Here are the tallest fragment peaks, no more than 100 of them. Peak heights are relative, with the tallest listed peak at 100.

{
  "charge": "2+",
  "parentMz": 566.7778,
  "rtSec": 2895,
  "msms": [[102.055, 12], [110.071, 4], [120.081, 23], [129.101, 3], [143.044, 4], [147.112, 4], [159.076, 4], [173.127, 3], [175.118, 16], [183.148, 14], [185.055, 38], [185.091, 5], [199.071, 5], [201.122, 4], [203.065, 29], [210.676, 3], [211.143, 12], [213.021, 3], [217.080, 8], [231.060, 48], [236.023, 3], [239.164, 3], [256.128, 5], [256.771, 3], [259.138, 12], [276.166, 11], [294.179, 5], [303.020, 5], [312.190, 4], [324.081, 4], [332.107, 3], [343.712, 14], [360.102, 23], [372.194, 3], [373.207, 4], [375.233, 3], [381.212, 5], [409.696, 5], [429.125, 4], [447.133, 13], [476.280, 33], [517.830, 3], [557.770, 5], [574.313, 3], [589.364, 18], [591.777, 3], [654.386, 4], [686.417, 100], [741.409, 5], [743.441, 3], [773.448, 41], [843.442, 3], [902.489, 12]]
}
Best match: DDESPLTVTR
Probability: 99%
Modified residues: none
Molecular formula: C46H77N13O20
Intensity explained: 75%
Bonds covered: 8 of 9
From protein: BMA-LGC-34, isoform a (Bma-lgc-34, A0A1P6C6I1)
Location: 352-361
Species: Brugia malayi
Neutral mass: 1131.541 Da
Fragment matches:
686.417 → y6
231.060 → b2
773.448 → y7
476.280 → y4
203.065 → a2
360.102 → b3
589.364 → y5
175.118 → y1
343.712 → y6(2+)
183.148 → internal PL-28
447.133 → b4
259.138 → y2-17
902.489 → y8
211.143 → internal PL
102.055 → immonium E
276.166 → y2
217.080 → internal ES
557.770 → p-18(2+)
199.071 → internal ES-18
185.091 → internal SP
294.179 → internal PLT-18
429.125 → b4-18
201.122 → internal TV
312.190 → internal PLT
173.127 → internal TV-28
332.107 → a3
375.233 → y3

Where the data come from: The origin of the sample is Brugia malayi. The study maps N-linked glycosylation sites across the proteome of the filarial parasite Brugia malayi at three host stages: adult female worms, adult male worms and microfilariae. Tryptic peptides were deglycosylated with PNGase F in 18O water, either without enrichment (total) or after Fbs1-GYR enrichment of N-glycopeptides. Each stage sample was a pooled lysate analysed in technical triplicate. Experimental condition: material: whole worms; time: adult female; treatment: PNGase F deglycosylation in 18O water; extract: total tryptic peptides (no enrichment). The proteins were cleaved with trypsin. Data were collected with HCD fragmentation on Q Exactive.